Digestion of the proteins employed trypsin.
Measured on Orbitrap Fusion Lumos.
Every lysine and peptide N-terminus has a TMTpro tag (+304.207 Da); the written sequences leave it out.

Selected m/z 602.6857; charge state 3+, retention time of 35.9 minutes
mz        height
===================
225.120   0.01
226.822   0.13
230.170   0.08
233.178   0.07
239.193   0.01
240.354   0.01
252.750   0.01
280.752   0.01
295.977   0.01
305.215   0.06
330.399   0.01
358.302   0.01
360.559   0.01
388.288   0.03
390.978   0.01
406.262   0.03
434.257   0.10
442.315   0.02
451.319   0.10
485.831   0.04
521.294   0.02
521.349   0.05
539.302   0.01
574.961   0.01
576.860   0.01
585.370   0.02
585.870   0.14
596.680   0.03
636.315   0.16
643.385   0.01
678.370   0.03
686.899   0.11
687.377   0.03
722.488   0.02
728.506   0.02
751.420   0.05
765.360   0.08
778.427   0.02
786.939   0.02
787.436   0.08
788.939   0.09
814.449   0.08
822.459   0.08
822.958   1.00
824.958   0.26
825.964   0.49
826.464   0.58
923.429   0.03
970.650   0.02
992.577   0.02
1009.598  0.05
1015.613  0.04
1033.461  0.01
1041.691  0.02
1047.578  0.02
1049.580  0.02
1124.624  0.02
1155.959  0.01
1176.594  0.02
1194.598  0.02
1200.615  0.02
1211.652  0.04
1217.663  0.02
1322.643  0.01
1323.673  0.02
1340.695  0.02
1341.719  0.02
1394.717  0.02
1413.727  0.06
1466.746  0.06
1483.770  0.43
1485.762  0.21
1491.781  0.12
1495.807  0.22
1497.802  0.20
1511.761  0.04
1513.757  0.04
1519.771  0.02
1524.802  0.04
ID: ESDEASKK [99%]
Molecular formula: C59[13C]21H135N13[15N]6O26 | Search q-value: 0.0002
Peak assignments:
- 636.315: b3
- 585.870: y5²⁺
- 686.899: y7²⁺
- 451.319: y1
- 434.257: b1
- 765.360: b4
- 305.215: tag ion
- 521.349: y4²⁺
- 485.831: y3²⁺
- 923.429: b6
- 678.370: b7²⁺
- 596.680: precursor-H2O³⁺
- 406.262: a1
- 970.650: y3
- 521.294: b2
- 442.315: y2²⁺
- 1041.691: y4
- 576.860: y5-H2O²⁺
- 643.385: y6²⁺